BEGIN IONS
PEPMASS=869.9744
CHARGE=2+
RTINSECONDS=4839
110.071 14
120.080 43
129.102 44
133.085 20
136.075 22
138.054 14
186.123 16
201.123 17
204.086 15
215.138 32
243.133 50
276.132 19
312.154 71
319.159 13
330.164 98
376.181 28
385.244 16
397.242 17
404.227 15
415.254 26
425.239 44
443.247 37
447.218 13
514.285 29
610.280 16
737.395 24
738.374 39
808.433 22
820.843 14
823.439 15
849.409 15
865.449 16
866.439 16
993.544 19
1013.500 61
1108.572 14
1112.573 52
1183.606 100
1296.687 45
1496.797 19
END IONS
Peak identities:
y3: 319.159
y4: 376.181
y5: 447.218
y6: 610.280
y7: 738.374
y8: 866.439
y9: 1013.500
y10: 1112.573
y11: 1183.606
y12: 1296.687
y14: 1496.797
b2: 243.133
b3: 330.164
b4: 443.247
y8-NH3: 849.409
b3-H2O: 312.154
b4-H2O: 425.239
b15-H2O²⁺: 823.439
a2: 215.138
a4: 415.254
internal-GK: 186.123
internal-SL: 201.123
internal-FQ: 276.132
internal-SLIA: 385.244
internal-FQK: 404.227
imm. F: 120.080
imm. Y: 136.075
Putative peptide: IESLIAVFQKYAGKDG
ID confidence: 99%
Mods: none | Molecular formula: C80H127N19O24 | Theoretical neutral mass: 1737.9301 Da | Error: +2.4 ppm | Explained intensity: 78% | Bonds covered: 12 of 15 | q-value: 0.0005 | Taxon: Homo sapiens | Precursor neutral mass: 1737.934 Da | Stretches of unproven order: I1-E2, K14-G16

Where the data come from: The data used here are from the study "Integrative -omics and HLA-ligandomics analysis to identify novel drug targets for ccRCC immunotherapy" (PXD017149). The analysed material came from Homo sapiens. Sample conditions: material: tumor tissue; clinical group: clear cell renal cell carcinoma; extract: HLA class II peptides (Tü39 and L243 immunoprecipitation). Protease digestion: not performed. Precursors were fragmented using HCD; instrument: LTQ Orbitrap.